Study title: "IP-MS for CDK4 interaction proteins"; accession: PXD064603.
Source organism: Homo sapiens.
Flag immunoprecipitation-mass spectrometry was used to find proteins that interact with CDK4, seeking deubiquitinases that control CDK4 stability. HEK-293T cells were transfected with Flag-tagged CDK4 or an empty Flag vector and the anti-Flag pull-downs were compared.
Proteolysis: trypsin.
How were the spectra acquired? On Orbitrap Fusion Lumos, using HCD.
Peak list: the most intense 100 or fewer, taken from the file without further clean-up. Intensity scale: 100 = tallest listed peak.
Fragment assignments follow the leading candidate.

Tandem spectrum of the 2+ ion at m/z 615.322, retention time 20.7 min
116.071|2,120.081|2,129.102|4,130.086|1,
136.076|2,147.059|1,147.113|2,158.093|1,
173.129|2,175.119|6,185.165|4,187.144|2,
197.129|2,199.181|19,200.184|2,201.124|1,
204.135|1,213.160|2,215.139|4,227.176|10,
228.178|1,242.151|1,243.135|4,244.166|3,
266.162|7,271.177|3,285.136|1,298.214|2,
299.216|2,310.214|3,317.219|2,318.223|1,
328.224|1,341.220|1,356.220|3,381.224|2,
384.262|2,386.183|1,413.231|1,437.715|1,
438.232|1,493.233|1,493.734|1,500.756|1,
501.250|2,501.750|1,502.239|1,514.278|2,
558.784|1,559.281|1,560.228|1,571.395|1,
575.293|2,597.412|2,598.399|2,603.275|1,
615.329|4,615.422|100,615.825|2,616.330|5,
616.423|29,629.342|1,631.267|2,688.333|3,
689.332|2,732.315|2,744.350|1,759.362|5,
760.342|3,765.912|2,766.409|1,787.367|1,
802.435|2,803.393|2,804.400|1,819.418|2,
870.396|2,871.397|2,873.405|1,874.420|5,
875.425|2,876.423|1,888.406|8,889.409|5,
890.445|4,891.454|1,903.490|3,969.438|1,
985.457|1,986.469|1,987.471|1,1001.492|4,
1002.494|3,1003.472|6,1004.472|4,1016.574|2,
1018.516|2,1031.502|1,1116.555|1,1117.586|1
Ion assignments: 116.071 y1, 244.166 y2, 381.224 y3, 629.342 y5, 803.393 y6, 874.420 y7, 437.715 y7 2+, 1003.472 y8, 502.239 y8 2+, 1116.555 y9, 558.784 y9 2+, 227.176 b2, 356.220 b3, 493.734 b8 2+, 985.457 y8-H2O, 493.233 y8-H2O 2+, 199.181 a2, 328.224 a3, 386.183 TFH internal, 413.231 FHK internal, 514.278 TFHK internal, 560.228 C(+71.04)TFH internal, 120.081 immonium F, 200.184 a2 13C, 228.178 b2 13C, 559.281 y9 2+ 13C, 804.400 y6 13C, 875.425 y7 13C, 876.423 y7 13C2, 1004.472 y8 13C
Assignment: LLEAC(+71.04)TFHKP
Confidence: 90%
Modified residues: propionamide on C5; Formula: C56H88N14O15S; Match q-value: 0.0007; Protein match: Serotransferrin (TF, Q29443); Position in protein: 695-704; Taxon: Bos taurus; Residues whose order the peaks leave open: T6-F7